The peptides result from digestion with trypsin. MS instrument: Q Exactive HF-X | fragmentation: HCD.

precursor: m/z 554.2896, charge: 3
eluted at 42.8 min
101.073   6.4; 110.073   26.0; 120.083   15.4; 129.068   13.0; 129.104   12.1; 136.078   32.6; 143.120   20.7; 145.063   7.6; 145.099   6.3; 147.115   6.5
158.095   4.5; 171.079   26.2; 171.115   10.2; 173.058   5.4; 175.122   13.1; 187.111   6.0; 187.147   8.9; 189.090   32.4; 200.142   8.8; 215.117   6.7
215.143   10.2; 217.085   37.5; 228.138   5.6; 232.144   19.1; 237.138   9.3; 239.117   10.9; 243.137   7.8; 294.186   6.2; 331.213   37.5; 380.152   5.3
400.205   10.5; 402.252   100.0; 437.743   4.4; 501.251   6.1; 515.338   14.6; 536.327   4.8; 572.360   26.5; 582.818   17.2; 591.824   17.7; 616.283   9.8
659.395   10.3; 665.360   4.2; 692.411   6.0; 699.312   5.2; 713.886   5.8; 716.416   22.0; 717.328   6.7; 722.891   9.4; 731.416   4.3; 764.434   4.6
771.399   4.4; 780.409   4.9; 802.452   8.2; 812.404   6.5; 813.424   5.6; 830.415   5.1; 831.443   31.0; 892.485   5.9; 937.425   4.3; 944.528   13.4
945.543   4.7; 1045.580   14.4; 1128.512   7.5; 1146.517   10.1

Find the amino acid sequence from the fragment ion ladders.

With m/z 554.2896 and charge 3+, the precursor has a neutral mass of 1659.847 Da.

With water plus a proton (19.018) as the starting point, the y ladder from the C-terminus reads:
y1 175.122: +156.104 = R
y2 232.144: +57.022 = G
y3 331.213: +99.069 = V
y4 402.252: +71.039 = A
y5 515.338: +113.086 = L/I
y6 572.360: +57.022 = G
y7 659.395: +87.035 = S
y8 716.416: +57.021 = G
y9 831.443: +115.027 = a gap consistent with D
y10 944.528: +113.085 = L/I
y11 1045.580: +101.052 = T
Gap between the last y ion and the whole peptide (MH+): 615.27 = an unread stretch

b series, reading in from the N-terminus, initial value a proton (1.007):
b2 217.085: +216.078 = a gap that may be D + T, or E + S (this step gives no order)
b3 380.152: +163.067 = Y
b5 616.283: +236.131 = a gap that may be H + V (this step gives no order)
b6 717.328: +101.045 = T
b7 830.415: +113.087 = L/I
b ion 1146.517: +316.102 = an unread stretch

So far the sequence reads (216.078 Da)Y(236.131 Da)TL(115.027 Da)GSGLAVGR, with masses in place of the unread parts. Any L could be I.

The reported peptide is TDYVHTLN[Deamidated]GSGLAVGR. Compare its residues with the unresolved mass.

Gap 216.078 -> TD (216.075)
Gap 236.131 -> VH (236.127)
Gap 115.027 -> N[Deamidated] (115.027)
Whole peptide: calculated 1659.822 Da, measured 1659.847.

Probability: 99%
Fragment ions: 110.073 (Imm-H) | 136.078 (Imm-Y) | 143.120 (internal GL-CO) | 145.063 (internal GS) | 158.095 (y1-NH3+) | 171.115 (internal GL) | 173.058 (internal N[Deamidated]G) | 175.122 (y1+) | 187.147 (internal TL-CO) | 189.090 (a2+) | 215.117 (y2-NH3+) | 215.143 (internal TL) | 217.085 (b2+) | 228.138 (internal AVG) | 232.144 (y2+) | 237.138 (internal VH) | 239.117 (internal HT) | 331.213 (y3+) | 380.152 (b3+) | 400.205 (internal YVH) | 402.252 (y4+) | 501.251 (internal YVHT) | 515.338 (y5+) | 572.360 (y6+) | 582.818 (y12-H2O++) | 591.824 (y12++) | 616.283 (b5+) | 659.395 (y7+) | 713.886 (y14-H2O++) | 716.416 (y8+) | 717.328 (b6+) | 722.891 (y14++) | 771.399 (y15-H2O++) | 780.409 (y15++) | 812.404 (b7-H2O+) | 830.415 (b7+) | 831.443 (y9+) | 944.528 (y10+) | 1045.580 (y11+) | 1128.512 (b11-H2O+) | 1146.517 (b11+)